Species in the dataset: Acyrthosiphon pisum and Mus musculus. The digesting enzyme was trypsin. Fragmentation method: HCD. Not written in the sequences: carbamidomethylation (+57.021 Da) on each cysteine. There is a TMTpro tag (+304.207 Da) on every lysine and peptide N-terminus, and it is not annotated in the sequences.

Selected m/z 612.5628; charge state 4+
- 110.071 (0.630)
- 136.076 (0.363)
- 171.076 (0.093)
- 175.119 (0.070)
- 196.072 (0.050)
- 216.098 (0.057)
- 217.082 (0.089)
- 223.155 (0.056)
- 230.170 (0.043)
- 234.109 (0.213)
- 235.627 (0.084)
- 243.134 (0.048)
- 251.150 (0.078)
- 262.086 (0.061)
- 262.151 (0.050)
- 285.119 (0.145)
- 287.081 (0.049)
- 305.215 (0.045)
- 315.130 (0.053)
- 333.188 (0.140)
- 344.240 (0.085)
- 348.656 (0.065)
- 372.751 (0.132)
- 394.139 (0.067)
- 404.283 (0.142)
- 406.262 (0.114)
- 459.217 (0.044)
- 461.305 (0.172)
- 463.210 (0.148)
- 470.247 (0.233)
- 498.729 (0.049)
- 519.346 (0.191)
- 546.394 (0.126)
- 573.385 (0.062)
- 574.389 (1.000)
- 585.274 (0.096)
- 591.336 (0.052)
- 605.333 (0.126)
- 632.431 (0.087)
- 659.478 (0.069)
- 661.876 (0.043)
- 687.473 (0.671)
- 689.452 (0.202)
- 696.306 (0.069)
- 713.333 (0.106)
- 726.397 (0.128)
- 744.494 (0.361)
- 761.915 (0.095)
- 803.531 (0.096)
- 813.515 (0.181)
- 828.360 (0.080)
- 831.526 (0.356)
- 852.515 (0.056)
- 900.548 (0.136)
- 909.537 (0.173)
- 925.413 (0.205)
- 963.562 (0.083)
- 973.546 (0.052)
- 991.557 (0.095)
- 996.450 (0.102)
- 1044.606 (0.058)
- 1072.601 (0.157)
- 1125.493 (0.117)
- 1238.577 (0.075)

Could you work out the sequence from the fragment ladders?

The precursor ion at m/z 612.5628 carries charge 4+, so its neutral mass is 2446.222 Da.

Reading from the C-terminal end, the y series starts at water plus a proton (19.018):
y1 175.119: +156.101 = R
y2 262.151: +87.032 = S
y3 333.188: +71.037 = A
y4 470.247: +137.059 = H
y5 585.274: +115.027 = D
y6 713.333: +128.059 = Q
y7 828.360: +115.027 = D
y8 925.413: +97.053 = P
y9 996.450: +71.037 = A
y10 1125.493: +129.043 = E
y11 1238.577: +113.084 = L/I
Interval from the last y ion to the full peptide (MH+): 1208.65 = unidentified residues

Start at 1.007 (a proton) and follow the b series from the N-terminus:
b1 406.262: +405.255 = T with the terminal +304.21
b2 519.346: +113.084 = L/I
b3 632.431: +113.085 = L/I
b4 689.452: +57.021 = G
b5 852.515: +163.063 = Y
b6 909.537: +57.022 = G
b7 1072.601: +163.064 = Y

Given the precursor mass, the b ion at 1072.601 and the y ion at 1238.577 break bonds that are 137.06 apart: H

The match is TLLGYGYHLEAPDQDHASR (calculated mass 2446.220 Da). Note that the steps do not separate L from I.

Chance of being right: 99%
Assignments: 175.119 [y1], 262.151 [y2], 333.188 [y3], 470.247 [y4], 235.627 [y4++], 585.274 [y5], 713.333 [y6], 828.360 [y7], 925.413 [y8], 463.210 [y8++], 996.450 [y9], 498.729 [y9++], 1125.493 [y10], 1238.577 [y11], 459.217 [y12+++], 406.262 [b1], 519.346 [b2], 632.431 [b3], 689.452 [b4], 852.515 [b5], 909.537 [b6], 1072.601 [b7], 605.333 [b8++], 661.876 [b9++], 726.397 [b10++], 761.915 [b11++], 696.306 [y6-NH3], 348.656 [y6-NH3++], 1044.606 [a7], 223.155 [internal HL-CO], 243.134 [internal LE], 251.150 [internal HL], 110.071 [imm(H)], 136.076 [imm(Y)], 305.215 [intact tag]